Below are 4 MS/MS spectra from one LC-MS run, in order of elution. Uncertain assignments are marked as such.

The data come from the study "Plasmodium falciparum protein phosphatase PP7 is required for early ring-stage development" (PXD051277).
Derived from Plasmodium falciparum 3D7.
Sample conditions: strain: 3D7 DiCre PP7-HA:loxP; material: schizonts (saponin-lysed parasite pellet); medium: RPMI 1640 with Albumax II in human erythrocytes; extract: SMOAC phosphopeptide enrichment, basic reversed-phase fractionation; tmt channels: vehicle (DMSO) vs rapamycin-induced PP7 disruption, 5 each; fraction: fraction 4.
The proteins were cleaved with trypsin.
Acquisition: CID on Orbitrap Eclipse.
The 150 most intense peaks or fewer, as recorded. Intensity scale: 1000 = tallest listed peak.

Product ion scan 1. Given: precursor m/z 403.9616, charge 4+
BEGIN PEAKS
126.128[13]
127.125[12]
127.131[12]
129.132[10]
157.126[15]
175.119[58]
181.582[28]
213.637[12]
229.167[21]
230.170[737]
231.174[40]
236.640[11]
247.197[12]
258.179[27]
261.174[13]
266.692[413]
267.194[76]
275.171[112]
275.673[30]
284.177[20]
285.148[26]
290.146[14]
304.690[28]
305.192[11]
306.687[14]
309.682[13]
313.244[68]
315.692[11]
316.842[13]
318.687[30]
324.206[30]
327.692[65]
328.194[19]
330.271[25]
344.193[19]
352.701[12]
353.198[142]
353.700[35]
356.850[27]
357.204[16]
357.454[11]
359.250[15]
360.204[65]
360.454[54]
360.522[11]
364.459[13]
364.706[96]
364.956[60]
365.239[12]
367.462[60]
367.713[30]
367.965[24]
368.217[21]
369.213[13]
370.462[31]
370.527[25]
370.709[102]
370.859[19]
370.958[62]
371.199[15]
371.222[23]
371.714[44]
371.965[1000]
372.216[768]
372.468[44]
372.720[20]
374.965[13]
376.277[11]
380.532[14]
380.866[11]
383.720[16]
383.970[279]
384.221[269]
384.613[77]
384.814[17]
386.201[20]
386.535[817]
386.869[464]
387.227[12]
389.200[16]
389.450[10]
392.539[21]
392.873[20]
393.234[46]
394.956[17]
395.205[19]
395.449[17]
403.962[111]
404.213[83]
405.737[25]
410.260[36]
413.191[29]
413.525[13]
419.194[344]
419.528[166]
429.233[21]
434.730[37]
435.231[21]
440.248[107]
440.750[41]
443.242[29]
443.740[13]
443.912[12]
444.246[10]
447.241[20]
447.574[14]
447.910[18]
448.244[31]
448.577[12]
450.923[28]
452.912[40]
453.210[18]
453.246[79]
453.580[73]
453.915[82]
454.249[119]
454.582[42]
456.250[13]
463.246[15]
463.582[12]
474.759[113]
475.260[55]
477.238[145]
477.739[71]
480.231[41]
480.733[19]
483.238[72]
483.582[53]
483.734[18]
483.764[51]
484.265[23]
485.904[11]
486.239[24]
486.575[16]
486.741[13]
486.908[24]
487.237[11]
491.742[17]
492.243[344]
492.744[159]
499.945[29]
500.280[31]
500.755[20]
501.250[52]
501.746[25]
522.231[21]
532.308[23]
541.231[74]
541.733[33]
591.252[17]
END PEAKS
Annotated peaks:
  126.128 tag reporter
  127.125 tag reporter
  127.131 tag reporter
  129.132 tag reporter
  230.170 intact tag
  231.174 intact tag isotope
  258.179 y2-NH3++
  266.692 y2++
  267.194 y2++ isotope
  275.171 b2++
  275.673 b2++ isotope
  309.682 b3-H2O++
  315.692 y3-NH3++
  318.687 b3++
  324.206 y3++
  353.198 b4-H3PO4++
  353.700 b4-H3PO4++ isotope
  359.250 y1-NH3
  365.239 a1
  376.277 y1
  393.234 b1
  403.962 parent++++
  404.213 parent++++ isotope
  405.737 y4++
  413.191 b7+++
  413.525 b7+++ isotope
  434.730 b5-H3PO4++
  435.231 b5-H3PO4++ isotope
  440.248 y5-H3PO4++
  440.750 y5-H3PO4++ isotope
  480.231 y5-H2O++
  480.733 y5-H2O++ isotope
  483.764 y6-H3PO4++
  484.265 y6-H3PO4++ isotope
  492.243 b6-H3PO4++
  492.744 b6-H3PO4++ isotope
  532.308 b2-NH3
  541.231 b6++
  541.733 b6++ isotope
Likeliest peptide: (tmt)-YRSS(ph)YDRK(tmt)
Confidence: 75%
Alternatives: (tmt)-YRS(ph)SYDRK(tmt), 25%

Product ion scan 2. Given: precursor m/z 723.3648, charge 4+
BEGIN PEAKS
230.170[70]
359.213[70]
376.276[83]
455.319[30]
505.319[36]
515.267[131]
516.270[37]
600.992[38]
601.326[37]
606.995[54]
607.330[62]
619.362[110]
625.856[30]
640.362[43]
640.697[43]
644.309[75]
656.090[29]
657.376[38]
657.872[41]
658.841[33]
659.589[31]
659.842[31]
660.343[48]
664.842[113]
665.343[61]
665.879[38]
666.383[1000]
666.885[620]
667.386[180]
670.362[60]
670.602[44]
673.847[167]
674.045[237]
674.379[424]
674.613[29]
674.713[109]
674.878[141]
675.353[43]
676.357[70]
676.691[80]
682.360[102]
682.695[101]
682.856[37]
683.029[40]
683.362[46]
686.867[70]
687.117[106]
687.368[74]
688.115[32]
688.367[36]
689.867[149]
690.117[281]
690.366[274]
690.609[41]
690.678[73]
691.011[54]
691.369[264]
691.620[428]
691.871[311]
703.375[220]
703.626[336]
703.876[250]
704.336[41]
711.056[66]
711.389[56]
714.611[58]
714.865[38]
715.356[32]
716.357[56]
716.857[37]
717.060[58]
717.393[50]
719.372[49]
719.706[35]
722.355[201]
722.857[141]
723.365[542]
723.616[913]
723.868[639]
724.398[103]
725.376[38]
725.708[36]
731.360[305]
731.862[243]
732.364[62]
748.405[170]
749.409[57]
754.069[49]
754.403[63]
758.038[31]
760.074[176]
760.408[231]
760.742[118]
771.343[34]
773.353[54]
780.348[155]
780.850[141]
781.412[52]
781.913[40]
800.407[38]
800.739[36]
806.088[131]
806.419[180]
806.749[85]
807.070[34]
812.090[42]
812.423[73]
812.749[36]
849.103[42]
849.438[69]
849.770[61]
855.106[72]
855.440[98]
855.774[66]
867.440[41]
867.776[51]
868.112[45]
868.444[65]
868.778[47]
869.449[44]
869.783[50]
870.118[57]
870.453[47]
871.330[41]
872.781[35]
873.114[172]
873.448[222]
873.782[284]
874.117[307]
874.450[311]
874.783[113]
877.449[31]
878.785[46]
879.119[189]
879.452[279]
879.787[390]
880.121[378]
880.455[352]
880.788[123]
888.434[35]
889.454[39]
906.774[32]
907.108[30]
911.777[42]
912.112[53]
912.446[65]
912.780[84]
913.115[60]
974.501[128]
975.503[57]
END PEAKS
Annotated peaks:
  230.170 intact tag
  359.213 b1
  376.276 y1
  505.319 y2
  515.267 b3-H3PO4
  516.270 b3-H3PO4 isotope
  619.362 y3
  640.362 y10+++
  640.697 y10+++ isotope
  644.309 b4-H3PO4
  657.376 y7-H2O++
  657.872 y7-NH3++
  666.383 y7++
  666.885 y7++ isotope
  667.386 y7++ 2nd isotope
  673.847 b8-H3PO4++
  674.045 y11+++
  674.379 y11+++ isotope
  674.713 y11+++ 2nd isotope
  717.060 y12+++
  717.393 y12+++ isotope
  723.365 parent++++
  723.616 parent++++ isotope
  723.868 parent++++ 2nd isotope
  731.360 b9-H3PO4++
  731.862 b9-H3PO4++ isotope
  732.364 b9-H3PO4++ 2nd isotope
  748.405 y4
  749.409 y4 isotope
  758.038 b13+++
  760.074 y13+++
  760.408 y13+++ isotope
  760.742 y13+++ 2nd isotope
  771.343 b9-H2O++
  773.353 b5-H3PO4
  780.348 b9++
  780.850 b9++ isotope
  781.412 y9++
  781.913 y9++ isotope
  871.330 b5
  877.449 y5
  974.501 y6
  975.503 y6 isotope
Likeliest peptide: (tmt)-ESS(ph)EETK(tmt)DDK(tmt)PEENEK(tmt)
Confidence: 95%

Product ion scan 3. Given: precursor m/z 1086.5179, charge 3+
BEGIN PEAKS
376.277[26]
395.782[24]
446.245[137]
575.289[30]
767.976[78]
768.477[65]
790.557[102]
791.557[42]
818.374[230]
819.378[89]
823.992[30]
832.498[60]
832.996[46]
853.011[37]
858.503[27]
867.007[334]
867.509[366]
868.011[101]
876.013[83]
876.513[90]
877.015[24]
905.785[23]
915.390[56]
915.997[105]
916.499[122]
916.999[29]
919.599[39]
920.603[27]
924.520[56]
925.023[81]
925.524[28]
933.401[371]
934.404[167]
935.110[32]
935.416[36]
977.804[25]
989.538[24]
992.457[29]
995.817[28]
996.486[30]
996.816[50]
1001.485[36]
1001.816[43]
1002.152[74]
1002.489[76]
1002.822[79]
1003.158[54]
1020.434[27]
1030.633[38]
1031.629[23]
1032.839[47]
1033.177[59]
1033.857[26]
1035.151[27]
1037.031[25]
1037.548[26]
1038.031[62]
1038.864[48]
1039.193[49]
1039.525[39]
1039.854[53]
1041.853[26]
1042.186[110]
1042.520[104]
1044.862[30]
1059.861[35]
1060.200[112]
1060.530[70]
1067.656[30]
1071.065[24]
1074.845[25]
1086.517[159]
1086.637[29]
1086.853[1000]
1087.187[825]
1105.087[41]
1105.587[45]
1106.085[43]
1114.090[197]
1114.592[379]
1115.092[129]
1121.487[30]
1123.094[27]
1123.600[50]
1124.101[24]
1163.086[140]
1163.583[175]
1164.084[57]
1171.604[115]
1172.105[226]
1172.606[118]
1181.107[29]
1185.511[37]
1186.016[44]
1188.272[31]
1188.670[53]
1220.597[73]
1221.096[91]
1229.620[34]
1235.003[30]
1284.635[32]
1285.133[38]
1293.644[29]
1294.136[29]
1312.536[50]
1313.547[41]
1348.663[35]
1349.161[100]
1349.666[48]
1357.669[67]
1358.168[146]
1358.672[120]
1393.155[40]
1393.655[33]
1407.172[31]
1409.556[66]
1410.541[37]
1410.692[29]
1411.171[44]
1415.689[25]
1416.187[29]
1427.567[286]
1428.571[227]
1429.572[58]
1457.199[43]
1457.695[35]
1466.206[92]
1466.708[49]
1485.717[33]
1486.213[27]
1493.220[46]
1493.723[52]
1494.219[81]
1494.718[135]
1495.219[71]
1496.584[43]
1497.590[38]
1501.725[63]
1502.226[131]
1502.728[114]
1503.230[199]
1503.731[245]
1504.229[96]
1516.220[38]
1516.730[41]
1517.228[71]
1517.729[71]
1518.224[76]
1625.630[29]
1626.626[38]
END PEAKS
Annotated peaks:
  376.277 y1
  395.782 y3++
  446.245 b2
  575.289 b3
  767.976 y7++
  768.477 y7++ isotope
  790.557 y3
  791.557 y3 isotope
  818.374 b5
  819.378 b5 isotope
  832.498 y8++
  832.996 y8++ isotope
  867.007 y9-H3PO4++
  867.509 y9-H3PO4++ isotope
  868.011 y9-H3PO4++ 2nd isotope
  915.390 b6-H2O
  915.997 y9++
  916.499 y9++ isotope
  916.999 y9++ 2nd isotope
  919.599 y4
  920.603 y4 isotope
  924.520 y10-H3PO4++
  925.023 y10-H3PO4++ isotope
  925.524 y10-H3PO4++ 2nd isotope
  933.401 b6
  934.404 b6 isotope
  1020.434 b7
  1030.633 y5-H2O
  1031.629 y5-H2O isotope
  1038.031 y11++
  1086.517 parent+++
  1114.090 y13-H3PO4++
  1114.592 y13-H3PO4++ isotope
  1115.092 y13-H3PO4++ 2nd isotope
  1163.086 y13++
  1163.583 y13++ isotope
  1164.084 y13++ 2nd isotope
  1171.604 y14-H3PO4++
  1172.105 y14-H3PO4++ isotope
  1172.606 y14-H3PO4++ 2nd isotope
  1185.511 b16-H3PO4++
  1186.016 b16-H3PO4++ isotope
  1220.597 y14++
  1221.096 y14++ isotope
  1312.536 b9
  1313.547 b9 isotope
  1357.669 y17-H3PO4++
  1358.168 y17-H3PO4++ isotope
  1358.672 y17-H3PO4++ 2nd isotope
  1409.556 b10-H2O
  1410.541 b10-NH3
  1427.567 b10
  1428.571 b10 isotope
  1429.572 b10 2nd isotope
  1496.584 b11-H3PO4
  1497.590 b11-H3PO4 isotope
  1625.630 b12-H3PO4
  1626.626 b12-H3PO4 isotope
Likeliest peptide: (tmt)-TDEQDDSYEDS(ph)EK(tmt)EEEGK(tmt)K(tmt)
Confidence: 99%

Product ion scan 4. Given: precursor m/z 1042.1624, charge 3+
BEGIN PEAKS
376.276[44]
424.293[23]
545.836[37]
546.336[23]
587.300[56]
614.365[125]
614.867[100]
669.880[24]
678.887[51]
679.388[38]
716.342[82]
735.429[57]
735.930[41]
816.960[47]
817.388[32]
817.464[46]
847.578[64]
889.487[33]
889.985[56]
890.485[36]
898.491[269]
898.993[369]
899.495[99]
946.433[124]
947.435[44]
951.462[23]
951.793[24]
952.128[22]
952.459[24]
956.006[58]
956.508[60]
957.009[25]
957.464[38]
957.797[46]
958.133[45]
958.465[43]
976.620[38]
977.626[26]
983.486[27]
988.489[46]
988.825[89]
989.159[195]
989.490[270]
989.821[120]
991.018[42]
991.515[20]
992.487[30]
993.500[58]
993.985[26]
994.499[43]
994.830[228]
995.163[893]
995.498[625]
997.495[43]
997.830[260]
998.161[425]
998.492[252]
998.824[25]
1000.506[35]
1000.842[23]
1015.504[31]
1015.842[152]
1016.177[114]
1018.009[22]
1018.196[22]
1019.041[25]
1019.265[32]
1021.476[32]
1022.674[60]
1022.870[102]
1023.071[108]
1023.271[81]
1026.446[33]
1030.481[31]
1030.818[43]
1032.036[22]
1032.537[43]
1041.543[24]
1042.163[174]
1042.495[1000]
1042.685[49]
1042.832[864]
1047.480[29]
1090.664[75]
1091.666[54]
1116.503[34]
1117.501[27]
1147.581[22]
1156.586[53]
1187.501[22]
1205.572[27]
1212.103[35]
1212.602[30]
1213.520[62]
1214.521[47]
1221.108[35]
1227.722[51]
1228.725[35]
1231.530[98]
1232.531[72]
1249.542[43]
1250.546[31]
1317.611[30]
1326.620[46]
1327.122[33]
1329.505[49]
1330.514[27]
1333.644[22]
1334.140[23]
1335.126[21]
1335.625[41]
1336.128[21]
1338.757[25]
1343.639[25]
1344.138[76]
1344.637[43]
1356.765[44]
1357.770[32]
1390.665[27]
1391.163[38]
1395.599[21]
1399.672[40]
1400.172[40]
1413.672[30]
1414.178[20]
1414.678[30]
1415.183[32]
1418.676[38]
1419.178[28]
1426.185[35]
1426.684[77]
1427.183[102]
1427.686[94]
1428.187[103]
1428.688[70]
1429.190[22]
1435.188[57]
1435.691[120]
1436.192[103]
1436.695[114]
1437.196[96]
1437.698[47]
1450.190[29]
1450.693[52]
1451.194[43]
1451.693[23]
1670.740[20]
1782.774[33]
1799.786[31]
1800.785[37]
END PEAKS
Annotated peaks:
  376.276 y1
  424.293 y3++
  545.836 y5++
  546.336 y5++ isotope
  587.300 b3
  614.365 y6++
  614.867 y6++ isotope
  669.880 y7-H2O++
  678.887 y7++
  679.388 y7++ isotope
  716.342 b4
  735.429 y8++
  735.930 y8++ isotope
  816.960 y9++
  817.388 b5
  817.464 y9++ isotope
  847.578 y3
  889.487 y10-H2O++
  889.985 y10-NH3++
  890.485 y10-NH3++ isotope
  898.491 y10++
  898.993 y10++ isotope
  899.495 y10++ 2nd isotope
  946.433 b6
  947.435 b6 isotope
  956.006 y11++
  956.508 y11++ isotope
  957.009 y11++ 2nd isotope
  976.620 y4
  977.626 y4 isotope
  1042.163 parent+++
  1047.480 b7
  1090.664 y5
  1091.666 y5 isotope
  1116.503 b8-H3PO4
  1117.501 b8-H3PO4 isotope
  1227.722 y6
  1228.725 y6 isotope
  1231.530 b9-H3PO4
  1232.531 b9-H3PO4 isotope
  1329.505 b9
  1330.514 b9 isotope
  1338.757 y7-H2O
  1356.765 y7
  1357.770 y7 isotope
  1670.740 b12-H3PO4
  1799.786 b13-H3PO4
  1800.785 b13-H3PO4 isotope
Likeliest peptide: (tmt)-NNEETETS(ph)DYYIEHNENK(tmt)K(tmt)
Confidence: 95%